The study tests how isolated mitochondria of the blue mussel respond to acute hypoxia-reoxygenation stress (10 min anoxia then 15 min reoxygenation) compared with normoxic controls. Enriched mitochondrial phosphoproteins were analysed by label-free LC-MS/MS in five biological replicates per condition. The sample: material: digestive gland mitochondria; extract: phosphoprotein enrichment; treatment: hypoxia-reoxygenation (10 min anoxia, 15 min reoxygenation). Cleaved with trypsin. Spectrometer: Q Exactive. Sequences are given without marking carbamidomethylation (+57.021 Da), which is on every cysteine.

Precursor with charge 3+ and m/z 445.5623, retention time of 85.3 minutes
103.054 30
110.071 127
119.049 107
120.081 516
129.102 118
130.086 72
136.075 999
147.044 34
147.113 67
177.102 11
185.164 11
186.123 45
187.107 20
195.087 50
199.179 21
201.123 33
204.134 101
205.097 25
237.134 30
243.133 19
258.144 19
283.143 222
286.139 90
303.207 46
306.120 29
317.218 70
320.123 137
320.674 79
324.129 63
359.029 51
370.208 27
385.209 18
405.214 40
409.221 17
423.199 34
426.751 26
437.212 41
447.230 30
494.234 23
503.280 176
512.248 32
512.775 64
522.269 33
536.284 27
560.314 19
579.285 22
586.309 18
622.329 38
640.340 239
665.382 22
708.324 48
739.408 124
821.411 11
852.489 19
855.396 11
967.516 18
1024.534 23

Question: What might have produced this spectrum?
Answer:
1. YFGDIVHGELGK | confident

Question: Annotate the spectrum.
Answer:
- Imm-H, 110.071
- Imm-F, 120.081
- y(1)-H2O, 129.102
- y(1)-NH3, 130.086
- Imm-Y, 136.075
- y(1), 147.113
- int. FG-CO, 177.102
- y(2)-H2O, 186.123
- y(2)-NH3, 187.107
- int. HG, 195.087
- y(2), 204.134
- int. FG, 205.097
- int. VH, 237.134
- int. EL, 243.133
- a(2), 283.143
- int. GDI, 286.139
- int. HGE-H2O, 306.120
- y(3), 317.218
- int. FGD, 320.123
- y(6)^2+, 320.674
- int. HGE, 324.129
- y(7)^2+, 370.208
- int. GDIV, 385.209
- int. VHGE, 423.199
- y(8)^2+, 426.751
- int. HGEL, 437.212
- y(5), 503.280
- y(10)^2+, 512.775
- y(11)^2+, 586.309
- y(6)-H2O, 622.329
- y(6), 640.340
- y(7), 739.408
- y(8), 852.489
- y(9), 967.516
- y(10), 1024.534

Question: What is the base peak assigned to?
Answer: The annotation at m/z 136.075 is Imm-Y, which stands for the immonium ion of tyrosine.

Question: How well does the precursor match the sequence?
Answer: -1.2 ppm, based on a calculated m/z of 445.5628.

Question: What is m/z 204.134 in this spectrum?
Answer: The peak at m/z 204.134 is assigned to y(2), which represents the last 2 residues (GK), charge 1+.

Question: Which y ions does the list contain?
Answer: y1, y2, y3, y5, y6, y7, y8, y9, y10 and y11.